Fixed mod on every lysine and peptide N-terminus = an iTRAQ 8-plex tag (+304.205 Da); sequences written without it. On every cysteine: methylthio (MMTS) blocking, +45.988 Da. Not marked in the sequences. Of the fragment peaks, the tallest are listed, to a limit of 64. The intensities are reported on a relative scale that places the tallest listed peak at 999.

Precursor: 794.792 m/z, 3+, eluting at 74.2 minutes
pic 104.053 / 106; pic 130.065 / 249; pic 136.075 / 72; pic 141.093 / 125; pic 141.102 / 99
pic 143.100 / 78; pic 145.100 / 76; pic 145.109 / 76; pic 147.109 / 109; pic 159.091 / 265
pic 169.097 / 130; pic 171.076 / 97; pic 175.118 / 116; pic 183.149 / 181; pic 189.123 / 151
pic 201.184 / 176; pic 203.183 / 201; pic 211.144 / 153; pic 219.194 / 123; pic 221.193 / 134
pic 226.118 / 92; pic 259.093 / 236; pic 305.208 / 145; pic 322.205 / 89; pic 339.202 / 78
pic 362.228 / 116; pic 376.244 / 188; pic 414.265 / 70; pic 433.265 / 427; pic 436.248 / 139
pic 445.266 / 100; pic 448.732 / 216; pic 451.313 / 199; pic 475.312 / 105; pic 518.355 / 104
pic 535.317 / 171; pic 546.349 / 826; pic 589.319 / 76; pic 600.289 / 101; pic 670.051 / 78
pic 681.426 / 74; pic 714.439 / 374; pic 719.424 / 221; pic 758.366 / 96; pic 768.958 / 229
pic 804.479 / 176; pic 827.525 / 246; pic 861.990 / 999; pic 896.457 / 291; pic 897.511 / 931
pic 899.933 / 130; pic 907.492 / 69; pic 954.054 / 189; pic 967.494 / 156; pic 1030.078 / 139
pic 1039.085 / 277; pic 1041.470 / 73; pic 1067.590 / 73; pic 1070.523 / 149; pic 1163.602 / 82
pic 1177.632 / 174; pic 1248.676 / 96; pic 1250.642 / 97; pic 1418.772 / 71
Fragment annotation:
189.123	y2
362.228	b1
433.265	b2
546.349	b3
714.439	b5
827.525	b6
719.424	b11++
768.958	b12++
804.479	b13++
861.990	b14++
897.511	b15++
954.054	b16++
1039.085	b18-H2O++
518.355	a3
141.102	PA-CO internal
169.097	PA internal
183.149	IP-CO internal
211.144	IP internal
Leading candidate: GAIPALPTRQQVADALTSVVA - 99%
Molecular formula: C98[13C]7H180N29[15N]O32 | Cleavages seen: 12 of 20 | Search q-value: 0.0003 | Protein's organism: Triticum aestivum | Measured neutral mass: 2381.354 Da | Order not fixed by the main ion series: P4-A5, P7-Q11, T17-V19, V20-A21

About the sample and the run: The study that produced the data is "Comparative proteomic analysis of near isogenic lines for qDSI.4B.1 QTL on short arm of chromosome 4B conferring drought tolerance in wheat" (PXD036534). Taxonomy: Triticum aestivum. Near-isogenic wheat lines differing at the drought tolerance QTL qDSI.4B.1 on chromosome 4BS (tolerant versus susceptible isolines) were grown under well-watered or drought stress conditions, and flag leaves were sampled 7 days after anthesis. Leaf proteomes were compared by iTRAQ 8-plex labelling to find proteins behind the tolerance, with three biological replicates. Sample conditions: strain: near-isogenic line pair qDSI.4B.1-8; material: flag leaf; time: 7 days after anthesis; fraction: 8. Digestion was done with trypsin. Measured on Q Exactive HF.